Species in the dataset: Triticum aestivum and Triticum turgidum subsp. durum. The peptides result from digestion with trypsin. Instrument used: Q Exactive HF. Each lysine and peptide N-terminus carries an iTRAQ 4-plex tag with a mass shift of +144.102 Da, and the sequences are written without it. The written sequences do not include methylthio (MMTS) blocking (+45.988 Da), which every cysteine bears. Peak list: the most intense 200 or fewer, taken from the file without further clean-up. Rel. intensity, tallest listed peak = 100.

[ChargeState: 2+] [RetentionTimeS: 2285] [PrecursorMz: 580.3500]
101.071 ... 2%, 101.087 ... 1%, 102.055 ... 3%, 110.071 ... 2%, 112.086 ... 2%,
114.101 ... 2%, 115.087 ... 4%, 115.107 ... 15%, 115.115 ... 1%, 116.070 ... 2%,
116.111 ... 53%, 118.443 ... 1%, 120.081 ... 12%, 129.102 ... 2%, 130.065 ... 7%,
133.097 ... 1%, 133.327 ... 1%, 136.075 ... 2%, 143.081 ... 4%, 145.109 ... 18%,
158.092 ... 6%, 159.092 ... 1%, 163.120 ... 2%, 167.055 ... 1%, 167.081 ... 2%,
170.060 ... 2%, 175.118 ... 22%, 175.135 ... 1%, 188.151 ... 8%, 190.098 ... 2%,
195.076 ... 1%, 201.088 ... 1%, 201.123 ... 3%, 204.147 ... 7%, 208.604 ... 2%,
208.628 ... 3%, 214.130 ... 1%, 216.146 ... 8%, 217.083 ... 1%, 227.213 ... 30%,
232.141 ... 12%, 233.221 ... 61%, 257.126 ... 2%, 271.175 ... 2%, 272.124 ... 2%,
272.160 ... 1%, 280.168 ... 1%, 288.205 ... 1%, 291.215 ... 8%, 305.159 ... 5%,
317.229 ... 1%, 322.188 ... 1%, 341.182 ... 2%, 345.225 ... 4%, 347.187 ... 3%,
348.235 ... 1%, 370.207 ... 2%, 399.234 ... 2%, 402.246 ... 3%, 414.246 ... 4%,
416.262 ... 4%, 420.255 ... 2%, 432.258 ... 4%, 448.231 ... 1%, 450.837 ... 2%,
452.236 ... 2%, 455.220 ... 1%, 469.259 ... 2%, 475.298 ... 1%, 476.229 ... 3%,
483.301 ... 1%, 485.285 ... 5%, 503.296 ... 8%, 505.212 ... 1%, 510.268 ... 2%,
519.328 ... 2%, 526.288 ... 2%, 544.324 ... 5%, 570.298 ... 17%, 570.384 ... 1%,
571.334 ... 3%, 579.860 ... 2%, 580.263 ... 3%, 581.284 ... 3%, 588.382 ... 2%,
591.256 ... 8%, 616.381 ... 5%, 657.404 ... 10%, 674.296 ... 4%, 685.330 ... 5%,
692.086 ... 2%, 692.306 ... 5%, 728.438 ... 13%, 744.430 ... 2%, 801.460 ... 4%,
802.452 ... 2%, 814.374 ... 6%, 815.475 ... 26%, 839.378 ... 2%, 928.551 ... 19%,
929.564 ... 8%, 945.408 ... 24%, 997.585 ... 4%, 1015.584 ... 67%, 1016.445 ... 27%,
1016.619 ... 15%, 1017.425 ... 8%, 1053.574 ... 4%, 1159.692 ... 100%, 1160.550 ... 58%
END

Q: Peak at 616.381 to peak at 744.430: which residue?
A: Subtraction gives 128.049, which matches the residue mass of glutamine (Q) (128.059).

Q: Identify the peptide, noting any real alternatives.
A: SLSALQGALR (0.99)

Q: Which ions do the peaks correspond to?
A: 101.071 [Q immonium]; 112.086 [R-NH3 immonium]; 114.101 [reporter]; 115.107 [reporter]; 115.115 [reporter]; 116.111 [reporter]; 145.109 [whole tag]; 158.092 [y1-NH3]; 175.118 [y1]; 204.147 [a1]; 232.141 [b1]; 257.126 [int QGA]; 271.175 [y2-NH3]; 272.160 [int LSA]; 288.205 [y2]; 317.229 [a2]; 345.225 [b2]; 370.207 [int ALQG]; 399.234 [y4-NH3]; 414.246 [b3-H2O]; 416.262 [y4]; 432.258 [b3]; 475.298 [a4]; 485.285 [b4-H2O]; 503.296 [b4]; 544.324 [y5]; 571.334 [p-H2O²⁺]; 588.382 [a5]; 616.381 [b5]; 657.404 [y6]; 728.438 [y7]; 744.430 [b6]; 801.460 [b7]; 815.475 [y8]; 928.551 [y9]; 1159.692 [p]
Looks chimeric with: AMEDTFFR [z=2] - 322.188 [y2]; 347.187 [b2]; 469.259 [y3]; 476.229 [b3]; 591.256 [b4]; 685.330 [y5]; 692.306 [b5]; 814.374 [y6]; 839.378 [b6]; 945.408 [y7]